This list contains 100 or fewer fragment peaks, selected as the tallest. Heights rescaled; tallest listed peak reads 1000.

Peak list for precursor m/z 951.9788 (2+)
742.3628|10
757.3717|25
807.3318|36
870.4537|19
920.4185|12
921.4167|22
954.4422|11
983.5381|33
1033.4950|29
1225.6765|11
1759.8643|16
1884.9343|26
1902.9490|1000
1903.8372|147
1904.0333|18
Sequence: KLEEEQIILEDQNC(+71.04)K (confidence 0.90)
Molecular formula: C80H135N21O30S
Calculated mass: 1901.9404 Da
Precursor error: +1.4 ppm
Explained intensity: 82%
Bond coverage: 5 of 14
Source protein: Myosin-9 (MYH9, P35579)
Protein positions: 975-989
Precursor neutral mass: 1901.943 Da
Order not fixed by the main ion series: K1-Q6, D11-K15
Peak identities: 757.3717 (b6), 807.3318 (y6), 870.4537 (b7), 920.4185 (y7), 983.5381 (b8), 1033.4950 (y8), 1225.6765 (b10), 1902.9490 (parent)

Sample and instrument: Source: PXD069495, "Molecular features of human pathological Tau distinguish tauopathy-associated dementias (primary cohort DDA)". The sample originates from Homo sapiens. Sample conditions: material: cerebral cortex; clinical group: chronic traumatic encephalopathy; extract: sarkosyl-insoluble fraction. Proteins were proteolysed with trypsin. Instrument used: timsTOF Pro.